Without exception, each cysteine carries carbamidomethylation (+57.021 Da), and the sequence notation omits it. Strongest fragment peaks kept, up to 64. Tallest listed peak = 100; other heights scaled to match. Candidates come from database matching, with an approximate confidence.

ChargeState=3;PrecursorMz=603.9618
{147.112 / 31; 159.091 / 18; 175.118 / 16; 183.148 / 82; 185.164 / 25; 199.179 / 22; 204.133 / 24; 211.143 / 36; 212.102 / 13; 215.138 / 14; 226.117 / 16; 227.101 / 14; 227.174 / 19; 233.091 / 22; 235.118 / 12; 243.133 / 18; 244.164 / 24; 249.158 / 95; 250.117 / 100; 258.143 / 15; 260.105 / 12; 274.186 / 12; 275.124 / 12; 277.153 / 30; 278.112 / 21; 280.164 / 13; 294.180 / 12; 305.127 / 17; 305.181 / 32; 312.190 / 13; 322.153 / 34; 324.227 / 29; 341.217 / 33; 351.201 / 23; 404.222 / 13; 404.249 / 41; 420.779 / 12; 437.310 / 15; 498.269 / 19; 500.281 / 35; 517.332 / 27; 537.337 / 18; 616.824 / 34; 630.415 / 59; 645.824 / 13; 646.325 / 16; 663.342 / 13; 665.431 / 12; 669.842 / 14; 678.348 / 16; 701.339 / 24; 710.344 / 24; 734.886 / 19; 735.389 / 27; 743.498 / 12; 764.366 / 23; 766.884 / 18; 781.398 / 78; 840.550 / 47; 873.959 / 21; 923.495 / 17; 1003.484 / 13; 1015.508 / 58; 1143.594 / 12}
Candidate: NYIEM[Oxidation]KPHPWFFGK, high, 99%
Modified residues: oxidation on M5; Elemental formula: C88H120N20O20S; Share of listed intensity explained: 34%; Backbone bonds with an ion: 10 of 13; Protein: Growth factor receptor-bound protein 2 (Grb2, Q60631); Location: 51-64; Species: Mus musculus
Interpreted peaks:
250.117 a2
781.398 y6
1015.508 y8
147.112 y1
735.389 y12-CH4SO^2 13C
701.339 y11-H2O^2
710.344 y11^2
204.133 y2
351.201 y3
764.366 y6-NH3
278.112 b2
498.269 y4
734.886 y12-CH4SO^2
766.884 y12^2
159.091 immonium W
678.348 y11-CH4SO^2
646.325 y10^2 13C
645.824 y10^2
1143.594 y9

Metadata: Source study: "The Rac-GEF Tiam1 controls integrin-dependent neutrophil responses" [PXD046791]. Biological source: Mus musculus. Experimental condition: material: neutrophils; treatment: fMLP; bait GST-Rac1-G15A; extract: GST-Rac1-G15A pull-down, high-pH reversed-phase fractions. Proteolytic enzyme: trypsin. Instrument and fragmentation method: Orbitrap Fusion Lumos, HCD.